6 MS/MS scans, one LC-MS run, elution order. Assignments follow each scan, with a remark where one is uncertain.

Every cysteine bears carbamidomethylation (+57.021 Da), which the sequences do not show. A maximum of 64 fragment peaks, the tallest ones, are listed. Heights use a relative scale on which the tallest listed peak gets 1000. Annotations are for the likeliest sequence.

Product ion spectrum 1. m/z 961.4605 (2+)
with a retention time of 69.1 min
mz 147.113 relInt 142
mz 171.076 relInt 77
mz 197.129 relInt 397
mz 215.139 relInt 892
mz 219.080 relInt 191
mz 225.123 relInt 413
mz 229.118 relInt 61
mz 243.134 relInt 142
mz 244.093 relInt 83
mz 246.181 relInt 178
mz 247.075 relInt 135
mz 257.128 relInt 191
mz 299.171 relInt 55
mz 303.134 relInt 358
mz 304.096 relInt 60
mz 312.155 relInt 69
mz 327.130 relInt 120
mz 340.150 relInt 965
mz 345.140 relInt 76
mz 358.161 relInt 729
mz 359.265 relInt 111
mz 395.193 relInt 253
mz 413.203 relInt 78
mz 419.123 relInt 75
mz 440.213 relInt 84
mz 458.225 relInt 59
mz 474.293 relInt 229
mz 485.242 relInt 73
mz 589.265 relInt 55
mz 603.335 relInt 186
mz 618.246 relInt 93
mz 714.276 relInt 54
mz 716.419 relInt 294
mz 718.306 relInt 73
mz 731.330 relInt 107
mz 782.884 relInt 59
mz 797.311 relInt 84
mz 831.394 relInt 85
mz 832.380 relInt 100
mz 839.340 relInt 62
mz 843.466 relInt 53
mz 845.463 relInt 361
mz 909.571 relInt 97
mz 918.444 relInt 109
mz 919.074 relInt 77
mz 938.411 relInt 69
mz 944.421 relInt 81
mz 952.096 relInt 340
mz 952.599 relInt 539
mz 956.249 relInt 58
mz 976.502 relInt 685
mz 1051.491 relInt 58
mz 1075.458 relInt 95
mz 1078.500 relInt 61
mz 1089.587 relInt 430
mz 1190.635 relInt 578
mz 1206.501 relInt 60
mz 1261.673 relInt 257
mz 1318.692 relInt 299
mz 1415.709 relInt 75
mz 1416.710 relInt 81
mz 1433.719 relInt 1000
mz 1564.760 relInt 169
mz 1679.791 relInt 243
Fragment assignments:
147.11 → y1
215.14 → a2
219.08 → DM-28 internal
225.12 → b2-18
229.12 → ID internal
243.13 → b2
244.09 → N[Deamidated]GA internal
246.18 → y2
247.08 → DM internal
304.10 → MN[Deamidated]G internal
340.15 → b3-18
345.14 → N[Deamidated]GAT internal
358.16 → b3
359.27 → y3
419.12 → DMN[Deamidated]G internal
474.29 → y4
603.34 → y5
714.28 → b7-18
716.42 → y6
782.88 → y14(2+)
831.39 → y15-18(2+)
845.46 → y7
976.50 → y8
1089.59 → y9
1190.64 → y10
1206.50 → b11
1261.67 → y11
1318.69 → y12
1415.71 → y13-18
1416.71 → y13-18 isotope
1433.72 → y13
1564.76 → y14
1679.79 → y15
ID: EIDMN[Deamidated]GATLMELEDIVK
Match probability: 99%
PTMs: deamidation on N5
Elemental formula: C81H136N18O31S2
Theoretical neutral mass: 1920.9060 Da
Protein: Uncharacterized protein (sll7043, Q6ZEF5)
Neutral mass: 1920.906 Da

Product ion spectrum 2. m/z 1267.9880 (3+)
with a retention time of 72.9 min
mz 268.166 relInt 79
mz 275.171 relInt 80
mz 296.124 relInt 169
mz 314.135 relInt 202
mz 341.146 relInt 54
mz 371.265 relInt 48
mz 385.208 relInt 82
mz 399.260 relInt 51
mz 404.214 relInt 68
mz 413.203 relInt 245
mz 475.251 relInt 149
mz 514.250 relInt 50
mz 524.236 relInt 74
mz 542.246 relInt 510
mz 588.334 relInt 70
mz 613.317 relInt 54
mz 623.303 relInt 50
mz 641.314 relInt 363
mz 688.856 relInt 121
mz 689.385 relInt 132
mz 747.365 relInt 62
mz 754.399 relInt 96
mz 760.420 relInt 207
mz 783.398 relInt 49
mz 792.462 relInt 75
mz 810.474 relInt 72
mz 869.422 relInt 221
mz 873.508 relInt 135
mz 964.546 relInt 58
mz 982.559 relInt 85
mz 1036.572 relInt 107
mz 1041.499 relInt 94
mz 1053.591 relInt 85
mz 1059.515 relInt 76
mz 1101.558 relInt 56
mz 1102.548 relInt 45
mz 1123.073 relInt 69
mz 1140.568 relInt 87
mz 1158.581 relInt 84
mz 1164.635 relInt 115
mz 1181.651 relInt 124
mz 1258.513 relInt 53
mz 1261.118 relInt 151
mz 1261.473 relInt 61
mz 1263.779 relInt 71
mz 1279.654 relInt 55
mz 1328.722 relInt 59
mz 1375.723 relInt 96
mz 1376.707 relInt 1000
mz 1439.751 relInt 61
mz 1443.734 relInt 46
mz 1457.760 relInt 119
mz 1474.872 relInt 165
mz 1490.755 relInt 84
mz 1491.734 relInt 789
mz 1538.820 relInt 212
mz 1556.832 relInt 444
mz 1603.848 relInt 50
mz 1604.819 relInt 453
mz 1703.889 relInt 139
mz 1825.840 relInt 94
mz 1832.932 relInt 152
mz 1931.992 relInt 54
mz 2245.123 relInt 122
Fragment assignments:
268.17 → b3-18
275.17 → y3
296.12 → PSE-18 internal
314.14 → PSE internal
341.15 → PN[Deamidated]Q internal
371.27 → a4
399.26 → b4
404.21 → y4
413.20 → EVPS internal
475.25 → y5
542.25 → PSEVE internal
588.33 → y6
641.31 → PSEVEV internal
688.86 → y13(2+)
689.39 → y7
760.42 → y8
792.46 → b9-18
810.47 → b9
873.51 → y9
964.55 → b11-18
982.56 → b11
1036.57 → y10
1053.59 → b12
1123.07 → y21(2+)
1164.64 → y11
1181.65 → b13
1279.65 → y12
1328.72 → b14
1376.71 → y13
1439.75 → b15-18
1457.76 → b15
1491.73 → y14
1538.82 → b16-18
1556.83 → b16
1604.82 → y15
1703.89 → y16
1832.93 → y17
1931.99 → y18
2245.12 → y21
ID: LTAIGPGTVTAAQFEVPSEVEVIDPN[Deamidated]QYIATLAEGAK picked at isotope +1
Match probability: 90%
PTMs: deamidation on N26
Elemental formula: C170H270N40O58
Theoretical neutral mass: 3799.9408 Da
Protein: DNA-directed RNA polymerase subunit alpha (rpoA, P73297)
Neutral mass: 3800.942 Da (M+1 peak)

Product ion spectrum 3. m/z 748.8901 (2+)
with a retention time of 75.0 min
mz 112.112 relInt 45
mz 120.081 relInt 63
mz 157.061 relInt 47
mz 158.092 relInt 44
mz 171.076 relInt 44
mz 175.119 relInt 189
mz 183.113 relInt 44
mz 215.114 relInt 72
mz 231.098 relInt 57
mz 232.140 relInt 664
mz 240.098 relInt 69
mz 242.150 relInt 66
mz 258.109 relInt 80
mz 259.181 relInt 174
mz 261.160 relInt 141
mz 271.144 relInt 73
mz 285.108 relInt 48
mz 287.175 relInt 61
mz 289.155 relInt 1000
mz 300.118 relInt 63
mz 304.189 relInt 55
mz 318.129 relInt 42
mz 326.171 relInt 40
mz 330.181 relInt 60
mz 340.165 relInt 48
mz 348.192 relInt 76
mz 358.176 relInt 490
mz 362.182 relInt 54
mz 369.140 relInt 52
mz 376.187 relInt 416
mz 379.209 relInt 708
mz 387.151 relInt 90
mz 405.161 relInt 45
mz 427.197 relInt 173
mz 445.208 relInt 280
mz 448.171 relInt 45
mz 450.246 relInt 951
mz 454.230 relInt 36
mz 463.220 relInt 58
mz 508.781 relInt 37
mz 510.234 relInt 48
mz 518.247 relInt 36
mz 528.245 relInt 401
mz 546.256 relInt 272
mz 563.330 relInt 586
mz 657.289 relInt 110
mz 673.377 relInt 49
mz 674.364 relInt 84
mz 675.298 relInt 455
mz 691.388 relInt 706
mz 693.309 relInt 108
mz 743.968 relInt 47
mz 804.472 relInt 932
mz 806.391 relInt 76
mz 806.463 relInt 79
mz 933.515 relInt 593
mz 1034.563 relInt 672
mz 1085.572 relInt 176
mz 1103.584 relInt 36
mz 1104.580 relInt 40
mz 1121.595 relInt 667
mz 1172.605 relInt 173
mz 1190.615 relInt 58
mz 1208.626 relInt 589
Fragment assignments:
120.08 → F immonium
158.09 → y1-17
175.12 → y1
215.11 → y2-17
231.10 → TE internal
232.14 → y2
242.15 → LQ internal
261.16 → a2
271.14 → b2-18
289.16 → b2
300.12 → STE-18 internal
318.13 → STE internal
348.19 → a3
358.18 → b3-18
362.18 → y3-17
376.19 → b3
379.21 → y3
405.16 → SSTE internal
445.21 → b4-18
450.25 → y4
463.22 → b4
508.78 → y9-18(2+)
546.26 → b5-18
563.33 → y5
674.36 → y6-17
675.30 → b6-18
691.39 → y6
693.31 → b6
804.47 → y7
806.39 → b7
933.52 → y8
1034.56 → y9
1103.58 → y10-18
1104.58 → y10-18 isotope
1121.60 → y10
1190.62 → y11-18
1208.63 → y11
ID: [Formyl]-FLSSTELQIAFGR
Match probability: 85%
PTMs: formylation on the N-terminus
Elemental formula: C68H105N17O21
Theoretical neutral mass: 1495.7671 Da
Protein: C-phycocyanin alpha subunit (cpcA, Q54715)
Neutral mass: 1495.766 Da

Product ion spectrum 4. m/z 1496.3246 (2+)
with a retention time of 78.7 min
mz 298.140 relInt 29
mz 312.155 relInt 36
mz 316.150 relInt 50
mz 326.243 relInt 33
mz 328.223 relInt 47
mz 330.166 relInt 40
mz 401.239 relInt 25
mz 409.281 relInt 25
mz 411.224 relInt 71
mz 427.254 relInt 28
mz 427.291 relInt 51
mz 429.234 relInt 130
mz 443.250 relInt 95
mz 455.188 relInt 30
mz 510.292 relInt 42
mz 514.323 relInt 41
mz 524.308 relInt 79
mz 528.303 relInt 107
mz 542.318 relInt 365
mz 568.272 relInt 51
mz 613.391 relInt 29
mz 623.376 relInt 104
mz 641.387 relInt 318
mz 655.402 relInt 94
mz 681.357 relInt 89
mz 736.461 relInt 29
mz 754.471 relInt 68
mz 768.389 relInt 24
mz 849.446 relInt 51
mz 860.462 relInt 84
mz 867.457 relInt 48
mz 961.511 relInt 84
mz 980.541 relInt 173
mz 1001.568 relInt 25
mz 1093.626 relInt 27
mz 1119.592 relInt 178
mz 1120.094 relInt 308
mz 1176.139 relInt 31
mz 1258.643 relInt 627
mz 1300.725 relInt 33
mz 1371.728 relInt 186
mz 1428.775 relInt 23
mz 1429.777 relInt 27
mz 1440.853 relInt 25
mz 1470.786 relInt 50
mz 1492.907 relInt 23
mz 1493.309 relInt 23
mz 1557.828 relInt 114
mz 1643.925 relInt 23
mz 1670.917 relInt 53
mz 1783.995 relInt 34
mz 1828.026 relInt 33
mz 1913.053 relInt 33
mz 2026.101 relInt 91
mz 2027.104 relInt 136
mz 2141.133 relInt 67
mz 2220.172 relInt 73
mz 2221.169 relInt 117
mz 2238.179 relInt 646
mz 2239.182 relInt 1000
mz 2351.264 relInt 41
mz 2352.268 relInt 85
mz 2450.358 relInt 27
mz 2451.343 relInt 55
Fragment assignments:
298.14 → b3-18
312.16 → DTL-18 internal
316.15 → b3
326.24 → LIV internal
328.22 → TLI internal
330.17 → DTL internal
401.24 → a4
411.22 → b4-18
427.29 → TLIV internal
429.23 → b4
443.25 → DTLI internal
455.19 → PN[Deamidated]NQ internal
514.32 → a5
524.31 → b5-18
542.32 → b5
568.27 → PN[Deamidated]NQL internal
613.39 → a6
623.38 → b6-18
641.39 → b6
681.36 → PN[Deamidated]NQLL internal
736.46 → b7-18
754.47 → b7
860.46 → y7
961.51 → y8
1119.59 → y20(2+)
1120.09 → y20(2+) isotope
1176.14 → y21(2+)
1258.64 → y11
1371.73 → y12
1470.79 → y13
1557.83 → y14
1670.92 → y15
1784.00 → y16
2026.10 → y18
2027.10 → y18 isotope
2141.13 → y19
2220.17 → y20-18
2221.17 → y20-17
2238.18 → y20
2239.18 → y20 isotope
2351.26 → y21
2352.27 → y21 isotope
ID: VDTLIVIPN[Deamidated]NQLLSVIPAETPLQEAFR
Match probability: 60%
Not ruled out: VDTLIVIPNNQ[Deamidated]LLSVIPAETPLQEAFR (20%); VDTLIVIPNN[Deamidated]QLLSVIPAETPLQEAFR (15%)
Localization is not certain.
Protein: Cell division protein FtsZ (ftsZ, P73456)
Neutral mass: 2990.635 Da

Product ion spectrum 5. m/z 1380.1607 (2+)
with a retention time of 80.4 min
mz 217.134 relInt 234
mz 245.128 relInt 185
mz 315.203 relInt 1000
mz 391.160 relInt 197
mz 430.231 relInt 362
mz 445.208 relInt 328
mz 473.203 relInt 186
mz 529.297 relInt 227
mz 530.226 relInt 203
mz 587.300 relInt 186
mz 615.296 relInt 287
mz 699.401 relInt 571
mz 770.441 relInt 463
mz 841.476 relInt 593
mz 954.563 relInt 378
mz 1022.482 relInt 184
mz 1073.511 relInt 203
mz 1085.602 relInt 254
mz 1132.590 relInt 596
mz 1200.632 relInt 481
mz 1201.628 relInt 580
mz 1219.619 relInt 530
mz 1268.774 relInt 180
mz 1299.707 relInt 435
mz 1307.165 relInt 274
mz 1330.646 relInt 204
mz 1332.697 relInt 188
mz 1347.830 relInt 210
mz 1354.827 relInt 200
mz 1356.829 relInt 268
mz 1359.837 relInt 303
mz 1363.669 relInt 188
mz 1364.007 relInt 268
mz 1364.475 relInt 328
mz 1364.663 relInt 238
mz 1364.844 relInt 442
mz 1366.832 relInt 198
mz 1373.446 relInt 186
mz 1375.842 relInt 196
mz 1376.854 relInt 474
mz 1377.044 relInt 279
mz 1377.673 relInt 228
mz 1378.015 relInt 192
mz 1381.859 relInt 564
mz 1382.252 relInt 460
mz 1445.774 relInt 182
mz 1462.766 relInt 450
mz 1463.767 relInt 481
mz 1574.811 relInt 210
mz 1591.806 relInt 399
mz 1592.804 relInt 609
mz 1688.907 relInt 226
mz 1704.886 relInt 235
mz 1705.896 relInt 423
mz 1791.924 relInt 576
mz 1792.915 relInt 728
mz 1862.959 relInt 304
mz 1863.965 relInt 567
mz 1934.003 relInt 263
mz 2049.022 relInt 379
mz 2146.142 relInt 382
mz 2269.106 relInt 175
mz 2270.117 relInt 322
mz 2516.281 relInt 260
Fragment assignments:
315.20 → y3
430.23 → y4
473.20 → b4-18
529.30 → y5
530.23 → b5-18
699.40 → y7
770.44 → y8
841.48 → y9
954.56 → y10
1085.60 → y11
1200.63 → y12
1201.63 → y12 isotope
1299.71 → y13
1462.77 → y14
1463.77 → y14 isotope
1591.81 → y15
1592.80 → y15 isotope
1704.89 → y16
1705.90 → y16 isotope
1791.92 → y17
1792.92 → y17 isotope
1862.96 → y18
1863.97 → y18 isotope
1934.00 → y19
2049.02 → y20
2269.11 → y22
2270.12 → y22 isotope
ID: EFN[Deamidated]VGYN[Deamidated]AASLEYVDMLAAGIVDPAK
Match probability: 70%
Neutral mass: 2758.307 Da

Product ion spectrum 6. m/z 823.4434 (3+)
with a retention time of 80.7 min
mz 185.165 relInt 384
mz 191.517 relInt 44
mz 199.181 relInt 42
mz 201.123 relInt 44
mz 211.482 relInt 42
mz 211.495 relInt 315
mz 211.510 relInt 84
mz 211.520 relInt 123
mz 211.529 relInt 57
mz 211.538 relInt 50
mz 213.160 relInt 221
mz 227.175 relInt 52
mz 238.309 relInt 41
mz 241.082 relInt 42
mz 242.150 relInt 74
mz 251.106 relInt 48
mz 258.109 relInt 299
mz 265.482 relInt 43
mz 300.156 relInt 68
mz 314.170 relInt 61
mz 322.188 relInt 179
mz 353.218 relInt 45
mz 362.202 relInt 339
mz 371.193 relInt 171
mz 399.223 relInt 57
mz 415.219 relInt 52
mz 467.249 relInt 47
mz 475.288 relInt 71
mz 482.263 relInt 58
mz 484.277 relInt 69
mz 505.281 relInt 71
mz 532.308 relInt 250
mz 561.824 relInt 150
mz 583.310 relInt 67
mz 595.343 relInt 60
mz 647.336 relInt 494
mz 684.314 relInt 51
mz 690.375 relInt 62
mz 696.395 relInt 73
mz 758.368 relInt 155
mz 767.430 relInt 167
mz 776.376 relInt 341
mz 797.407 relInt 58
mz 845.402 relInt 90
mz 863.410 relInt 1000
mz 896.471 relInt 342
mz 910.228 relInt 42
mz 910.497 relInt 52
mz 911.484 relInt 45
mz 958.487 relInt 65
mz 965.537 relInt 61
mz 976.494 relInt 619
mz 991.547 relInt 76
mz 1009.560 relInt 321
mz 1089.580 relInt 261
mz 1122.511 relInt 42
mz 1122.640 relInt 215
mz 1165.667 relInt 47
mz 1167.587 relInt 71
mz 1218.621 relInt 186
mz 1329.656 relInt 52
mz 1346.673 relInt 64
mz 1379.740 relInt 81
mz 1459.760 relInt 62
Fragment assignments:
185.17 → a2
199.18 → II-28 internal
201.12 → LS internal
213.16 → b2
227.18 → II internal
242.15 → IQ internal
258.11 → QE internal
314.17 → LAE internal
353.22 → PALA internal
362.20 → y3
371.19 → IQE internal
415.22 → b4
475.29 → y4
482.26 → PALAE internal
484.28 → EIIQ internal
532.31 → y5
583.31 → b6
595.34 → PALAEI internal
647.34 → y6
696.40 → b7
758.37 → y7-18
767.43 → b8
776.38 → y7
845.40 → y8-18
863.41 → y8
896.47 → b9
958.49 → y9-18
976.49 → y9
991.55 → b10-18
1009.56 → b10
1089.58 → y10
1122.64 → b11
1218.62 → y11
1329.66 → y12-17
1346.67 → y12
1379.74 → b13
1459.76 → y13
ID: IVDSPALAEIIQELLSEN[Deamidated]GINTK
Match probability: 99%
PTMs: deamidation on N18
Elemental formula: C108H182N26O39
Theoretical neutral mass: 2467.3058 Da
Protein: Membrane protein (pilM, P74186)
Neutral mass: 2467.308 Da

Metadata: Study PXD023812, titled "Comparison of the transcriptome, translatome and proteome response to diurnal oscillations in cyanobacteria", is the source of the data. Sample organism: Synechocystis sp. PCC 6803 substr. GT-I. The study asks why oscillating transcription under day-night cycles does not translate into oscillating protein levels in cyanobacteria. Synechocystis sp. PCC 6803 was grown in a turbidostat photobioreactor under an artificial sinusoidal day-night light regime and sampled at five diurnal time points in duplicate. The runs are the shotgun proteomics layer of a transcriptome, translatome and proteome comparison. Bead-beating lysis in 8 M urea/TEAB, DTT/CAA reduction-alkylation, Lys-C then trypsin digestion, C18 Sep-Pak cleanup; nanoLC on 50 cm C18 column, 90 min gradient, Q Exactive HF data-dependent Top 8 acquisition. Sample conditions: strain: PCC 6803 substrain GT-I; material: cells; medium: BG-11; setting: turbidostat photobioreactor, artificial day-night light regime, 7% CO2. Protease used: trypsin. The instrument was Q Exactive HF, and the fragmentation method was HCD.